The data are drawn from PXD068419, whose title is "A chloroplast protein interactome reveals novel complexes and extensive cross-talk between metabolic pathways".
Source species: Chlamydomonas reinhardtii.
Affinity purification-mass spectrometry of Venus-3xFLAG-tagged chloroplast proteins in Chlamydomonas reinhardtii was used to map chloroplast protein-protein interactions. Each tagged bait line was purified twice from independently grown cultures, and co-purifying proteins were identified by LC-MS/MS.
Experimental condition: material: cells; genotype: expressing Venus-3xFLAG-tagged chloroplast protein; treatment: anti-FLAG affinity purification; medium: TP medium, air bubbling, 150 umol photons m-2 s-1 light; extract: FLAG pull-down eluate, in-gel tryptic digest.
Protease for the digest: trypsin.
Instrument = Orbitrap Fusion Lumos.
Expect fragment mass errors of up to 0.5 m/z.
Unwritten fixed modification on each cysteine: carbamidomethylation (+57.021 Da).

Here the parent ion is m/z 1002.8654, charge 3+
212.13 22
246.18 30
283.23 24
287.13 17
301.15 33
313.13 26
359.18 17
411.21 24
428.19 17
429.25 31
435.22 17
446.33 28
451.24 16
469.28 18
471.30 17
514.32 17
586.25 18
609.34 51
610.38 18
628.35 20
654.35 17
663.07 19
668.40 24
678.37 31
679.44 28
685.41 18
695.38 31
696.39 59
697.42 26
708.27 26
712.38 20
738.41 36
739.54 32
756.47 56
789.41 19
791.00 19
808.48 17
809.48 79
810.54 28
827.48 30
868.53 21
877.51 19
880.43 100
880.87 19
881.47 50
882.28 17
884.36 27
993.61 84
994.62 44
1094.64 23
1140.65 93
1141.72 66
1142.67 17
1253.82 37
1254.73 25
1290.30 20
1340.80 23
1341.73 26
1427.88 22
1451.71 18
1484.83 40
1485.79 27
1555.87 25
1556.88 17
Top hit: AGATQGPLPSKDLSGAAGSSLFLAAEYSIVK
Confidence in the match: confident
Formula: C134H216N34O44
Theoretical neutral mass: 3005.5710 Da
Precursor error: +1.1 ppm
Explained intensity: 61%
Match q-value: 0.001
Precursor neutral mass: 3005.574 Da
Order taken from the database: A1-T4, G6-L8, P9-A16, L23-A24, V30-K31
Peak assignments: 246.18 is y2, 301.15 is b4, 359.18 is y3, 411.21 is b5-H2O, 429.25 is b5, 446.33 is y4, 469.28 is b6-NH3, 609.34 is y5, 610.38 is y5+i, 668.40 is a8, 678.37 is b8-H2O, 696.39 is b8, 697.42 is b8+i, 738.41 is y6, 809.48 is y7, 810.54 is y7+i, 868.53 is b20-H2O²⁺, 880.43 is b10 or y8, 993.61 is y9, 994.62 is y9+i, 1140.65 is y10, 1141.72 is y10+i, 1253.82 is y11, 1254.73 is y11+i, 1340.80 is y12, 1427.88 is y13, 1451.71 is b16, 1484.83 is y14, 1485.79 is y14+i, 1555.87 is y15, 1556.88 is y15+i